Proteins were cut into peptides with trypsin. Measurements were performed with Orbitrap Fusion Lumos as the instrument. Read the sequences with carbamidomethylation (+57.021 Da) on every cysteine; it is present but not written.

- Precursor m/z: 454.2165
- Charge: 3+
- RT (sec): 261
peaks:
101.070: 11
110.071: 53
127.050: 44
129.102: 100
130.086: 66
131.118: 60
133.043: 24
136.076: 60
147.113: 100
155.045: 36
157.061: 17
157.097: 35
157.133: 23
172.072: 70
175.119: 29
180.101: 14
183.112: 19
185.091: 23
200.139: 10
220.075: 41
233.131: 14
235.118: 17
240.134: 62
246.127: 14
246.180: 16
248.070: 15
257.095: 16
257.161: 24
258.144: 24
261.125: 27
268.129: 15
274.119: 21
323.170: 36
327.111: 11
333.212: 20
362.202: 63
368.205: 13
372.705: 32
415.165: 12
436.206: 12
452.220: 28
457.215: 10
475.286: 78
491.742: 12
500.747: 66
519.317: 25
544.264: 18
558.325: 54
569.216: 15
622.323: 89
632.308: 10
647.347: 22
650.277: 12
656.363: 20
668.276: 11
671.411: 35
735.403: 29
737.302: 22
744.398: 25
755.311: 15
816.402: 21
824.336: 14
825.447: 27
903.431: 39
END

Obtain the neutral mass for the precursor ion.
1359.628 Da, which is the difference m/z − 1.00728 multiplied by 3.

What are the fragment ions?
[(147.113, "y1 +K"), (246.180, "y2 +V"), (333.212, "y3 +S"), (519.317, "y5 +SV"), (656.363, "y6 +H"), (816.402, "y7 +C"), (903.431, "y8 +S"), (452.220, "y8 2+"), (500.747, "y9 2+ +P"), (544.264, "y10 2+ +S"), (274.119, "b2 +LC"), (129.102, "y1-H2O"), (130.086, "y1-NH3"), (491.742, "y9-H2O 2+"), (246.127, "a2"), (569.216, "int. PSCHS"), (668.276, "int. PSCHSV"), (110.071, "imm H"), (133.043, "imm C(cam)")]

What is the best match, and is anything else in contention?
LCSPSCHSVSVK
Estimated probability: 99%

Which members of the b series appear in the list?
b2.

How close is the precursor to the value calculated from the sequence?
From the calculated m/z, 454.2164, an error of +0.1 ppm follows.

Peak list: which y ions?
y1, y2, y3, y5, y6, y7, y8, y9 and y10.

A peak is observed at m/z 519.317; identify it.
Peak at m/z 519.317, assigned y5: the last 5 residues (SVSVK), charge 1+.